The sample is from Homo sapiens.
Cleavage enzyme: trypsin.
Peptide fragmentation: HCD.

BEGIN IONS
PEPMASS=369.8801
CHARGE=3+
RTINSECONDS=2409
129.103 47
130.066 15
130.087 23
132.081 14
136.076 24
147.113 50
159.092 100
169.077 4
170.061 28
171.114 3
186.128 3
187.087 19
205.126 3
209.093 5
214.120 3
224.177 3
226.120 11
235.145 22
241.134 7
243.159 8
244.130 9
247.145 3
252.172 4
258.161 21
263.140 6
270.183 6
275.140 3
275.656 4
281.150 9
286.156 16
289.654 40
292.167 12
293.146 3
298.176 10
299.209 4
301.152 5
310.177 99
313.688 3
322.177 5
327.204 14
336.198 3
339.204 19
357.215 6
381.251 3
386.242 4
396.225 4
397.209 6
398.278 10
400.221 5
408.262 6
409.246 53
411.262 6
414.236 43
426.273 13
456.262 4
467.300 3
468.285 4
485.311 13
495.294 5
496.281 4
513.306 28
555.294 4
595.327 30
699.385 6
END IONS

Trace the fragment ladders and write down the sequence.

Neutral precursor mass: 1106.618 Da, from m/z 369.8801 at charge 3+.

Starting from water plus a proton (19.018), the y series reads from the C-terminus:
y1 147.113: +128.095 = K
y2 310.177: +163.064 = Y
y3 409.246: +99.069 = V
y4 595.327: +186.081 = W
From the end of the y ladder to the whole peptide (MH+): 512.30 = a gap, left open

The b ladder begins at 1.007 (a proton) and is read from the N-terminus:
b2 244.130: +243.123 = a gap that may be D + K, or R + S (this step gives no order)
b3 357.215: +113.085 = L/I
b4 414.236: +57.021 = G
b5 513.306: +99.070 = V
b6 699.385: +186.079 = W
From the last b ion to the whole peptide (MH+ - H2O): 390.23 = a gap, left open

Combined: {243.123}LGVWVYK. These steps give only the mass of each gap. I and L are not distinguished.

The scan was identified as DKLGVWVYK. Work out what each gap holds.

DK accounts for the 243.123 gap (calc. 243.122).
The whole peptide comes to 1106.612 Da, against 1106.618 measured.

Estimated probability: 0.99
Ion assignments: y1-H2O at 129.10; y1-NH3 at 130.09; immonium Y at 136.08; y1 at 147.11; immonium W at 159.09; int LG at 171.11; y3²⁺ at 205.13; b2-H2O at 226.12; int VY-CO at 235.15; b2 at 244.13; int VW-CO at 258.16; int VY at 263.14; int LGV at 270.18; int VW at 286.16; y4-NH3²⁺ at 289.65; y2-H2O at 292.17; int KLG at 299.21; y2 at 310.18; b3-H2O at 339.20; b3 at 357.22; a4 at 386.24; b4-H2O at 396.23; b4-NH3 at 397.21; int KLGV at 398.28; y3 at 409.25; b4 at 414.24; int LGVW at 456.26; a5 at 485.31; b5-H2O at 495.29; b5-NH3 at 496.28; b5 at 513.31; y4 at 595.33; b6 at 699.39